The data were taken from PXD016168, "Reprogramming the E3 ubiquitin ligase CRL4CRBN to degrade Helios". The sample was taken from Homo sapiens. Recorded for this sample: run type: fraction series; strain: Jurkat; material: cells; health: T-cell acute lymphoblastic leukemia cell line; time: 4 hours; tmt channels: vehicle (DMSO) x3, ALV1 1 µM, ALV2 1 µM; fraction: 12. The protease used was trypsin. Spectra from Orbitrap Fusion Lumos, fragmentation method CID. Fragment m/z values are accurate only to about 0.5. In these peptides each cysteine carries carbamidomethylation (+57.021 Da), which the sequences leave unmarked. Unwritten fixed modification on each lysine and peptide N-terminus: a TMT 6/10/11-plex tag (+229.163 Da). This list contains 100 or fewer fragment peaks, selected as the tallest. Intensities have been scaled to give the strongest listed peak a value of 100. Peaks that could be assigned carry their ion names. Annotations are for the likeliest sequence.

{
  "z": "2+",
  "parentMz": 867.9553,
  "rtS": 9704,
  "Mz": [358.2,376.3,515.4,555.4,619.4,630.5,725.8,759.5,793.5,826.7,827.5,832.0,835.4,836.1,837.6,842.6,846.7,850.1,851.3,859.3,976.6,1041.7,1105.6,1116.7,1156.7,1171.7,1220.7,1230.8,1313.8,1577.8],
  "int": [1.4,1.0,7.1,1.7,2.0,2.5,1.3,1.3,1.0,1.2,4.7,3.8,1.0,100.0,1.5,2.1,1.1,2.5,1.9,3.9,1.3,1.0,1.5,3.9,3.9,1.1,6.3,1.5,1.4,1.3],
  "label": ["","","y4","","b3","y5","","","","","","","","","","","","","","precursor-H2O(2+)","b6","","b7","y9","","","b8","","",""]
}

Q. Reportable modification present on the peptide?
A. Yes. The peptide carries the following: oxidation on M2.

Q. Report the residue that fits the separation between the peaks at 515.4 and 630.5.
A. The two peaks differ by 115.1; this matches aspartate (D), residue mass 115.0.

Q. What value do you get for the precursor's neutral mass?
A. 1733.896 Da, from (m/z − 1.00728) × 2.

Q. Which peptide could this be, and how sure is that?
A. QM(+15.99)NPFIEDILNR
Assignment confidence: 0.99
Other contenders: none in contention

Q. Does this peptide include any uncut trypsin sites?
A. No missed sites.

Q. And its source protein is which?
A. Exportin-T (XPOT, O43592), residues 558 to 569.

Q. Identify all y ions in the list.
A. y4, y5 and y9.